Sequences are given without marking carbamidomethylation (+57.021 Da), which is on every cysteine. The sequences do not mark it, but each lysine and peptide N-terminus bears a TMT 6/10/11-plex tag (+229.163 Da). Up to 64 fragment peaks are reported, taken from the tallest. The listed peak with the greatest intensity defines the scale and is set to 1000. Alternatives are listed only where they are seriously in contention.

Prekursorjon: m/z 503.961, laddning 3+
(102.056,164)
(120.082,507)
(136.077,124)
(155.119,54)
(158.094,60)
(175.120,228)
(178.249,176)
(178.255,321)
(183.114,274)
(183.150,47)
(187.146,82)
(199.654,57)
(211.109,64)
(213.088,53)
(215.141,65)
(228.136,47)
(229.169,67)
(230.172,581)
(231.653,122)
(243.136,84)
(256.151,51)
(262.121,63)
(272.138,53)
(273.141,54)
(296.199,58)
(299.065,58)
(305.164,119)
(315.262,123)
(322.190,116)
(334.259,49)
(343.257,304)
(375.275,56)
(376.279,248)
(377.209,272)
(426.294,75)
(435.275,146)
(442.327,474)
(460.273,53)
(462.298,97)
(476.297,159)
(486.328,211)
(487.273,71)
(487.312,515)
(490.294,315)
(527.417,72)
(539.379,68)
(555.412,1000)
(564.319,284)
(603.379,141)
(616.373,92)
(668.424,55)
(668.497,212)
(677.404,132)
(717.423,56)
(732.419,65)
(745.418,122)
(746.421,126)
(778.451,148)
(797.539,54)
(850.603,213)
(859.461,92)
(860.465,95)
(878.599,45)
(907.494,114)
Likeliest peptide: M(ox)IIETLEIFR - confident, 99%
Modifications: oxidation on M1
Elemental formula: C66[13C]4H117N14[15N]O19S
Calculated monoisotopic mass: 1508.8475 Da
Share of listed intensity explained: 36%
Source protein: Transcriptional regulator, LysR family (Dhaf_1148, B8G0Z2)
Taxon: Desulfitobacterium hafniense
Residues whose order the peaks leave open: none
Explained peaks:
102.056,immonium E
120.082,immonium F
158.094,y1-NH3
175.120,y1
230.172,whole tag
305.164,y2-NH3
322.190,y2
377.209,b1
426.294,b2-CH4SO
435.275,y3
462.298,a2
490.294,b2
539.379,b3-CH4SO
564.319,y4
603.379,b3
668.424,b4-CH4SO
677.404,y5
732.419,b4
778.451,y6
907.494,y7

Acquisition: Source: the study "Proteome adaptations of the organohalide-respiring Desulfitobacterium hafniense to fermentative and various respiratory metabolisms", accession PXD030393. In terms of species, the sample is from Desulfitobacterium hafniense DCB-2. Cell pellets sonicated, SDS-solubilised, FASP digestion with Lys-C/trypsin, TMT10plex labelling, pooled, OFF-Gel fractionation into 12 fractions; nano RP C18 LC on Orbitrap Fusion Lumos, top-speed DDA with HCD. The sample: strain: DCB-2; material: cells; extract: OFF-Gel peptide fraction; fraction: 02. Proteins were proteolysed with trypsin. Instrument and fragmentation method: Orbitrap Fusion Lumos, HCD.